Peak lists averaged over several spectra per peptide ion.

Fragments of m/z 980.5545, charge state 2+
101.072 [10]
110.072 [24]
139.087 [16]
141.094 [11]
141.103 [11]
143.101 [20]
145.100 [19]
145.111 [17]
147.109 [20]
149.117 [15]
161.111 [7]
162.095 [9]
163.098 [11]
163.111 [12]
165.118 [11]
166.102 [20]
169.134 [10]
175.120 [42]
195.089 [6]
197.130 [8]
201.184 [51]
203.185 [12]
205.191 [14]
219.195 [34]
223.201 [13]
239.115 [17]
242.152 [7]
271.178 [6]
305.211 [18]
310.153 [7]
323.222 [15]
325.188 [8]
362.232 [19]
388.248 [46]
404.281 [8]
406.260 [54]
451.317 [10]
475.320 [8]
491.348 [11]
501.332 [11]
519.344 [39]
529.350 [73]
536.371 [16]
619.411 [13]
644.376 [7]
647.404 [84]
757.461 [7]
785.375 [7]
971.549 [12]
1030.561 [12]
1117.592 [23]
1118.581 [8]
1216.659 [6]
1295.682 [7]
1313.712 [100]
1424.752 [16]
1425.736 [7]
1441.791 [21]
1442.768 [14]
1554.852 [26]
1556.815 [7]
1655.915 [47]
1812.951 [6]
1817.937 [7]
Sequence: (+304.21)-TLQPVSGSEIDLQLR
Chance of being right: 99%
Calculated monoisotopic mass: 1959.0944 Da; Share of listed intensity explained: 52%; From protein: Bifunctional aspartokinase/homoserine dehydrogenase 2 (metL, P00562); Residues: 272-286; Organism: Escherichia coli; Order not fixed by the main ion series: G7-E9, L12-L14
Fragment matches:
175.120 y1+
529.350 y4+
644.376 y5+
757.461 y6+
1030.561 y9+
1117.592 y10+
1216.659 y11+
1313.712 y12+
1441.791 y13+
1554.852 y14+
406.260 b1+
519.344 b2+
647.404 b3+
271.178 y2-NH3+
1295.682 y12-H2O+
1424.752 y13-NH3+
501.332 b2-H2O+
491.348 a2+
619.411 a3+
971.549 prec-H2O++
169.134 internal-PV-CO
197.130 internal-PV
242.152 internal-LQ
325.188 internal-QPV
101.072 immonium Q
305.211 intact tag
1118.581 y10+ iso1
1425.736 y13-NH3+ iso1

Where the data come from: The sample derives from Escherichia coli. Fragmentation mode: HCD.